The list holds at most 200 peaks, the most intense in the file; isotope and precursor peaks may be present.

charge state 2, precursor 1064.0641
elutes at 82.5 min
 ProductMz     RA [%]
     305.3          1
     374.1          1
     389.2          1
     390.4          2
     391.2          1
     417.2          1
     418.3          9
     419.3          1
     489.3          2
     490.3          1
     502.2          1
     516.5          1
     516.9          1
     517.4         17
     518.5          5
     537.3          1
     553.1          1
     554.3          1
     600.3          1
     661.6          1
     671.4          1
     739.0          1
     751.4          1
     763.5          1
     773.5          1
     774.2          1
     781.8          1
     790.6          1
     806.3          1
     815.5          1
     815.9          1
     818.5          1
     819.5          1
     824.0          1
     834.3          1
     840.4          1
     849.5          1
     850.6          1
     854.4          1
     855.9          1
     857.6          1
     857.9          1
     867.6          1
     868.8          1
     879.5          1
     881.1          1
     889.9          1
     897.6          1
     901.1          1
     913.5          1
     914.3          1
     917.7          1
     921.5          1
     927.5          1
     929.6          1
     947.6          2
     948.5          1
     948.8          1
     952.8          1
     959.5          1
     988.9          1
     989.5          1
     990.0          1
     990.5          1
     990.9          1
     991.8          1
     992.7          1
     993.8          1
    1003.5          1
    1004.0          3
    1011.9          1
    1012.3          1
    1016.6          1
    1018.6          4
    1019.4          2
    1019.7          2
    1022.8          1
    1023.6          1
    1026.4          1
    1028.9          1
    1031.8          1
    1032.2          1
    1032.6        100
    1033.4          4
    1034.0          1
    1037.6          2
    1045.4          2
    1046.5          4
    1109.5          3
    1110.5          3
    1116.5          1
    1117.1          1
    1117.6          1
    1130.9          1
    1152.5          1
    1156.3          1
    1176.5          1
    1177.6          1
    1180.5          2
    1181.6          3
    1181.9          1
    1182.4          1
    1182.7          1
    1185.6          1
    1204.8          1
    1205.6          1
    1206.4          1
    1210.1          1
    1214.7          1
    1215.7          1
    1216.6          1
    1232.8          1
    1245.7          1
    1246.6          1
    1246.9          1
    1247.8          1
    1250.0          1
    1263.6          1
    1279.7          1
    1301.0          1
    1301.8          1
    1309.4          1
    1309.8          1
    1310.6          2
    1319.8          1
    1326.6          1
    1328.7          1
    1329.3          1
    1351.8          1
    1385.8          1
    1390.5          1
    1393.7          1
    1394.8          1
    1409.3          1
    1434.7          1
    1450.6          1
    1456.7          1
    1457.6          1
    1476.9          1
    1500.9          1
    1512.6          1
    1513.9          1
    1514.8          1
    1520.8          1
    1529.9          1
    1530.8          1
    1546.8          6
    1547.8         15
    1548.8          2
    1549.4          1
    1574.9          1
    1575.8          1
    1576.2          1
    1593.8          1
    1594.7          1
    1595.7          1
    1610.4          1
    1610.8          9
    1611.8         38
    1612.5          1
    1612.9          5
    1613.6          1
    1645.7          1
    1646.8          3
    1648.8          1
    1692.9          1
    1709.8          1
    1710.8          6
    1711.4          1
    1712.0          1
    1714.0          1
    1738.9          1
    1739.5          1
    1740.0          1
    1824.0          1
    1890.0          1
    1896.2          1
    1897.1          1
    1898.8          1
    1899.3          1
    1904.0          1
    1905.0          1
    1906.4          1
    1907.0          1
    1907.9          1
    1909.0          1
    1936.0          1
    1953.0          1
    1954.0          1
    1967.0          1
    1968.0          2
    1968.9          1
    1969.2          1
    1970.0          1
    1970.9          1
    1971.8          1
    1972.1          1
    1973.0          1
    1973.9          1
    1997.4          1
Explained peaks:
  1109.5 y9+
  1610.8 y14+
  418.3 b1+
  517.4 b2+
  1018.6 b7+
  1546.8 a12+
  419.3 b1+ iso1
  518.5 b2+ iso1
Peptide matches:
1. [+304.2071]-LVPGFEAPVNM[+15.9949]VYSQR, probability 0.90
Elemental formula: C90[13C]7H152N22[15N]2O27S | Theoretical neutral mass: 2126.1155 Da | Precursor error: -0.9 ppm | Matched intensity: 15% | Cleavages seen: 3 of 15 | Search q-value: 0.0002 | Source protein: Glutamine synthetase (KY5_2186, A0A291Q6Z0) | Species: Streptomyces formicae | Measured neutral mass: 2126.114 Da

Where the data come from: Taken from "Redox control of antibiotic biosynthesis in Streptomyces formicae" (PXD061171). Organism of origin: Streptomyces formicae. Recorded for this sample: material: whole-cell biomass; medium: SFM agar; time: 5 days growth. Cleavage enzyme: trypsin. The instrument was Orbitrap Eclipse, and the fragmentation method was CID. Fragments were measured at unit resolution, so match them within 0.5 m/z.